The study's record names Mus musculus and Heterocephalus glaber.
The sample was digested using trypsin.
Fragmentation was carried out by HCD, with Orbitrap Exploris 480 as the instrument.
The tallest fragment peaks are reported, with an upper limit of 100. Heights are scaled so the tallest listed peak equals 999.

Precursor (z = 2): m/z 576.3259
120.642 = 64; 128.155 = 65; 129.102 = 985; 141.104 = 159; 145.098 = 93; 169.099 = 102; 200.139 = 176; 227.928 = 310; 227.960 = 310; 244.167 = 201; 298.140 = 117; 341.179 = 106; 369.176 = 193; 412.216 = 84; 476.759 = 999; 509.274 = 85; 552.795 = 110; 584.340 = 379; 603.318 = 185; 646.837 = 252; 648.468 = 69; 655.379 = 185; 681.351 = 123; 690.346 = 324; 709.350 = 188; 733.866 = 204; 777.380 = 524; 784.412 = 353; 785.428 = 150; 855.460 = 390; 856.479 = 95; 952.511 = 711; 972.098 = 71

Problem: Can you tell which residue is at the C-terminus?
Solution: K (lysine).

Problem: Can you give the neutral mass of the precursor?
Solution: 1150.637 Da, calculated as (m/z − 1.00728) × 2.

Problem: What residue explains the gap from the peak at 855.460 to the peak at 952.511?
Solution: The interval measures 97.051 and matches proline (P), residue mass 97.053.

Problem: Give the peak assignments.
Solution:
y10 2+: 476.759
y1-H2O: 129.102
y10: 952.511
y9: 855.460
y6: 584.340
y2: 244.167
internal PAEA: 369.176
y7: 655.379
b2: 200.139
internal PA-CO: 141.104
internal PAE: 298.140
internal APTA: 341.179
internal PA: 169.099

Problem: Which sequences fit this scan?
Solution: AKPAEAPTAAPK 99%

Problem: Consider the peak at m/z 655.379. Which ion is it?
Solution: The peak at m/z 655.379 is y7: the last 7 residues (APTAAPK), charge 1+.

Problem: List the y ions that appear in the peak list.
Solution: y2, y6, y7, y9 and y10.

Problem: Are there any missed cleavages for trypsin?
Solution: No missed cleavages.

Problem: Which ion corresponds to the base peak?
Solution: That's y10 2+ at m/z 476.759, in other words the last 10 residues (PAEAPTAAPK), charge 2+.